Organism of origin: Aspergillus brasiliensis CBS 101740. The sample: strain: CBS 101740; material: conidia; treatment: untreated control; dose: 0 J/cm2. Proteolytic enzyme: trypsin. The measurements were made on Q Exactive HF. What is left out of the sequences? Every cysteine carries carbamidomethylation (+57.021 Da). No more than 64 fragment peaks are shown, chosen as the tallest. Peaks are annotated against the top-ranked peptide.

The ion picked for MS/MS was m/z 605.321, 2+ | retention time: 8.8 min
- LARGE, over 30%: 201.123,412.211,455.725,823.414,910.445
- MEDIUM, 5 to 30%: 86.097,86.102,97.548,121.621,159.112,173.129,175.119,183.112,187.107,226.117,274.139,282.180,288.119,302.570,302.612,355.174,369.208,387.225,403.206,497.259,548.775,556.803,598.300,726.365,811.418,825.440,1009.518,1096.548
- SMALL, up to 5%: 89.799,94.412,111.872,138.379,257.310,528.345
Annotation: y1 +R (175.119) | y4 +GQH (497.259) | y5 +T (598.300) | y6 +Q (726.365) | y7 +P (823.414) | y7++ (412.211) | y8 +S (910.445) | y8++ (455.725) | y9 +V (1009.518) | y10 +S (1096.548) | y10++ (548.775) | b2 +IS (201.123) | b4 +VS (387.225) | y6-NH3++ (355.174) | y7-H2O++ (403.206) | b2-H2O (183.112) | b3-H2O (282.180) | b4-H2O (369.208) | a2 (173.129) | int SV-CO (159.112) | int SV (187.107) | int PQ (226.117) | int SVS (274.139) | immonium L/I (86.097)
Best hit: ISVSPQTGQHR, 0.99
Modifications: none
Formula: C50H84N18O17
Monoisotopic mass: 1208.6262 Da
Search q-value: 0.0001
Source protein: Translation initiation factor 5A-like N-terminal domain-containing protein (ASPBRDRAFT_29489, A0A1L9ULJ6)
Species: Aspergillus brasiliensis